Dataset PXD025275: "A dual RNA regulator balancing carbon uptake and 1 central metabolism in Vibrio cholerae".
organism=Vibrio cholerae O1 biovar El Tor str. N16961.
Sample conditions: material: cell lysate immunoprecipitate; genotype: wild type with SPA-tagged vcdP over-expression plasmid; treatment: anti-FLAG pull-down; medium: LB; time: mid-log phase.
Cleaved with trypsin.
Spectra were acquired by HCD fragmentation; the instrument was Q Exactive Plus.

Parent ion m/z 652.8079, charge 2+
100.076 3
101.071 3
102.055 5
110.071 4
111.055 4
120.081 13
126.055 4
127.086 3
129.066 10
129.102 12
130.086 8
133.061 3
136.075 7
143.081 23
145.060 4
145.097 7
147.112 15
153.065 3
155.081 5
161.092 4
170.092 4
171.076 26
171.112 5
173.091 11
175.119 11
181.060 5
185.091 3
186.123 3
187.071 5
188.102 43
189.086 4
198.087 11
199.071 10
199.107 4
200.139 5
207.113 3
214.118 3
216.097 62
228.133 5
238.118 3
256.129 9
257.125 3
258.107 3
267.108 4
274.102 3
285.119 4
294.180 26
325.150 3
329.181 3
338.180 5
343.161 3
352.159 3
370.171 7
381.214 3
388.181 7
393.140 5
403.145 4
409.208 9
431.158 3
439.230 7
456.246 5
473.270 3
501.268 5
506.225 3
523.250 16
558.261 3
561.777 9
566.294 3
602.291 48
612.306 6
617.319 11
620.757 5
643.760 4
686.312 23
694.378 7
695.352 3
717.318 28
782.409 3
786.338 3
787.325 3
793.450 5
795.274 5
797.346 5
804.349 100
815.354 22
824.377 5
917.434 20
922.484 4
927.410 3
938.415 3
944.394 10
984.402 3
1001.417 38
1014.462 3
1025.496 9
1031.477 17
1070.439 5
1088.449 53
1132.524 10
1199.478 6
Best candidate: ATTNISN(deam)YTYR, confident, 99%
Modified residues: deamidation on N7; Mass error: -2.4 ppm; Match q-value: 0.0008; Observed mass: 1303.601 Da; Stretches of unproven order: A1-T2
Ion assignments:
y1 175.119
y2 338.180
y3 439.230
y4 602.291
y5 717.318
y6 804.349
y7 917.434
y8 1031.477
y9 1132.524
b2 173.091
b4 388.181
b5 501.268
y6-H2O 786.338
y6-NH3 787.325
b2-H2O 155.081
b3-H2O 256.129
b4-H2O 370.171
a2 145.097
a5 473.270
TNI internal 329.181
Imm-Y 136.075